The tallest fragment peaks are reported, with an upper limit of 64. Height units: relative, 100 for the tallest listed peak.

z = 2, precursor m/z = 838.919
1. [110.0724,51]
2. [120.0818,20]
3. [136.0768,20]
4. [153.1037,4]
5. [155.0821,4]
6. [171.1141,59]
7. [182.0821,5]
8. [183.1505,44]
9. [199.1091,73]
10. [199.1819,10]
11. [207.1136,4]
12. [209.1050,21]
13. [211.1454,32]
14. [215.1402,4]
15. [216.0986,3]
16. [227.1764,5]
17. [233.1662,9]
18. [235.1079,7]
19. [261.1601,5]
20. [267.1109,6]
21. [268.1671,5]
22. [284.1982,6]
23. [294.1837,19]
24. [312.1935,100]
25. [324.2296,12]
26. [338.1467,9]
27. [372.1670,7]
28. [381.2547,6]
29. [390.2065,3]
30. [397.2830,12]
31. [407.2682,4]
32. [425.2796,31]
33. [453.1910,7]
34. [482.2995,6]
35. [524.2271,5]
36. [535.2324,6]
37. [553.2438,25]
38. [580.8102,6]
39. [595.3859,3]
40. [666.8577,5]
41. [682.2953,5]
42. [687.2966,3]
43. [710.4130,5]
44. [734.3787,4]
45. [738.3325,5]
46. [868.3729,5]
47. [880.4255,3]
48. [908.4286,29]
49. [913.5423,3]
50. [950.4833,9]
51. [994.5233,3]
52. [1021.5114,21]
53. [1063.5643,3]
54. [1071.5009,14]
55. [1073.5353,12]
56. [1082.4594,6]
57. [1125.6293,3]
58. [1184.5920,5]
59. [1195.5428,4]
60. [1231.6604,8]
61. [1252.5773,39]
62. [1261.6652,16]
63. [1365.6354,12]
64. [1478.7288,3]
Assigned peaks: 182.0821 = y1; 553.2438 = y4; 682.2953 = y5; 868.3729 = y6; 1082.4594 = y8; 1195.5428 = y9; 1252.5773 = y10; 1365.6354 = y11; 1478.7288 = y12; 199.1091 = b2; 312.1935 = b3; 425.2796 = b4; 482.2995 = b5; 595.3859 = b6; 710.4130 = b7; 1261.6652 = b11; 666.8577 = b12++; 535.2324 = y4-H2O; 294.1837 = b3-H2O; 407.2682 = b4-H2O; 171.1141 = a2; 284.1982 = a3; 397.2830 = a4; 183.1505 = internal-PI-CO; 199.1819 = internal-IL-CO; 207.1136 = internal-AY-CO; 209.1050 = internal-HA; 211.1454 = internal-PI; 227.1764 = internal-IL; 235.1079 = internal-AY; 267.1109 = internal-EH; 324.2296 = internal-PIL; 338.1467 = internal-EHA; 372.1670 = internal-HAY; 381.2547 = internal-PILG; 453.1910 = internal-WEH; 524.2271 = internal-WEHA; 110.0724 = imm. H; 136.0768 = imm. Y
Peptide: TPILGLDVWEHAYY 0.99
Calculated monoisotopic mass: 1675.8246 Da
Cleavages seen: 12 of 13
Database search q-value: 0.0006
Protein: Superoxide dismutase [Mn] (sodA, P54375)
Protein's organism: Bacillus subtilis
Specificity: one end was not made by the enzyme
Stretches of unproven order: T1-P2

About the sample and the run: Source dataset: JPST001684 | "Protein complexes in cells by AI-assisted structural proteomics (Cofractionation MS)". Source organism: Bacillus subtilis subsp. subtilis str. 168. Digestion: trypsin. Spectra were acquired on Q Exactive.